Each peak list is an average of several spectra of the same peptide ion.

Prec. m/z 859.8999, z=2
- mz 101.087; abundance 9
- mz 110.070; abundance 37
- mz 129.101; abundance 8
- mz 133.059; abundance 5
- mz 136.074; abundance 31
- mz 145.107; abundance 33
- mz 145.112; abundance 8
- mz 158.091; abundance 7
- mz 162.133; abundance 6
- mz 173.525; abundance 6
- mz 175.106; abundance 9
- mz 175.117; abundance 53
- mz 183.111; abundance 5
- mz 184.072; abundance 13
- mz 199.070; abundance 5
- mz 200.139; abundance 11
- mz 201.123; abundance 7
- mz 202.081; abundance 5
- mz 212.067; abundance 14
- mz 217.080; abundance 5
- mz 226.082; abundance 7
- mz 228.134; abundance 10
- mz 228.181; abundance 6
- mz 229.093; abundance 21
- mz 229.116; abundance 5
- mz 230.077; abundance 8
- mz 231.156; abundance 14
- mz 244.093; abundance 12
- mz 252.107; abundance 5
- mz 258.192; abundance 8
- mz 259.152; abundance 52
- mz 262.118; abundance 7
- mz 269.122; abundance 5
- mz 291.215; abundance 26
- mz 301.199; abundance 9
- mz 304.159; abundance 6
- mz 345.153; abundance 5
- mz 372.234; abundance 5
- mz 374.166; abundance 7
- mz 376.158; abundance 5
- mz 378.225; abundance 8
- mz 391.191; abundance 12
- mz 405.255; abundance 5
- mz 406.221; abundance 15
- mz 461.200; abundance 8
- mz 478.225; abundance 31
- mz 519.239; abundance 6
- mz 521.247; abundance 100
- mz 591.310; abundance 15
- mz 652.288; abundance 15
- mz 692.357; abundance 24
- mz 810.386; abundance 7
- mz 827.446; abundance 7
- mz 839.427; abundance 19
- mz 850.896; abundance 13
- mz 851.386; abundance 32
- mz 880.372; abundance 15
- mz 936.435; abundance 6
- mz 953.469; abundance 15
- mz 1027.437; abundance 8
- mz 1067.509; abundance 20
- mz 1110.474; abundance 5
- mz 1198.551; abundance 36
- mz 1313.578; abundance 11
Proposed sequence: (itraq4)-NFDMNNFTISSER
Confidence in the match: 0.99
Chemical formula: C70[13C]3H111N20[15N]O25S
Monoisotopic mass: 1717.7852 Da
Intensity explained: 68%
Cleavages seen: 12 of 12
Stretches of unproven order: none
Peaks accounted for: {"b3": 521.247, "y1": 175.117, "b1": 259.152, "y10": 1198.551, "tag ion": 145.107, "precursor-NH3(2+)": 851.386, "y4": 478.225, "y6": 692.357, "int NN": 229.093, "y9": 1067.509, "y7": 839.427, "y8": 953.469, "b4": 652.288, "b2": 406.221, "b6": 880.372, "y5": 591.310, "a1": 231.156, "precursor-H2O(2+)": 850.896, "y3": 391.191, "y11": 1313.578, "a2": 378.225, "b7": 1027.437, "y4-NH3": 461.200, "y1-NH3": 158.091, "int NF": 262.118, "y3-NH3": 374.166, "int IS": 201.123, "y2": 304.159, "y8-NH3": 936.435, "int SE": 217.080, "int SE-H2O": 199.070, "b8-H2O": 1110.474, "int NNF": 376.158, "int IS-H2O": 183.111}

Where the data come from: The sample was taken from Plasmodium falciparum. The peptide ions were fragmented by HCD.